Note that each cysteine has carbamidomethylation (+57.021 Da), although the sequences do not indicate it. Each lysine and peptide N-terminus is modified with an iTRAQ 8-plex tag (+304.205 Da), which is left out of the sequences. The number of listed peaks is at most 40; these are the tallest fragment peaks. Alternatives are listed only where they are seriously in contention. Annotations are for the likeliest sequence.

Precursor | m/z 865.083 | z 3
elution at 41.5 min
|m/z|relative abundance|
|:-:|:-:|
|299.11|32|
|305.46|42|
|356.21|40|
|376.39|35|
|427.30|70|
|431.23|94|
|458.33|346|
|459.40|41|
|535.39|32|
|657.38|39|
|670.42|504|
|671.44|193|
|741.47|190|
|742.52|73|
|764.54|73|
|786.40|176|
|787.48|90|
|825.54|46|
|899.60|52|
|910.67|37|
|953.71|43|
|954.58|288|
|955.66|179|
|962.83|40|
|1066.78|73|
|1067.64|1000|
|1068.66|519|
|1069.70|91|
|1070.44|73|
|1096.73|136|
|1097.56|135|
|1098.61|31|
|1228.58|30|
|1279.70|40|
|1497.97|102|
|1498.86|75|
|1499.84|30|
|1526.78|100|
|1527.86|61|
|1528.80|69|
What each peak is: {"b1": 376.39, "y4": 458.33, "y6": 670.42, "y6 isotope": 671.44, "y7": 741.47, "y7 isotope": 742.52, "b5": 825.54, "b14-H2O 2+": 953.71, "b6": 954.58, "b6 isotope": 955.66, "b7": 1067.64, "y10": 1096.73, "b9": 1279.70, "b10": 1497.97, "b10 isotope": 1498.86, "y13": 1526.78, "y13 isotope": 1527.86}
Likeliest peptide: ATGYQELPDW(diox)PEEAPDPSVR, 0.40
Measured neutral mass: 2592.227 Da

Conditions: Source species: Rattus rattus. Sample conditions: material: INS-1E insulinoma cells; strain: INS-1E. Peptides were produced with trypsin as the protease. These are CID spectra acquired on LTQ Orbitrap Velos. Fragment tolerance: 0.5 m/z.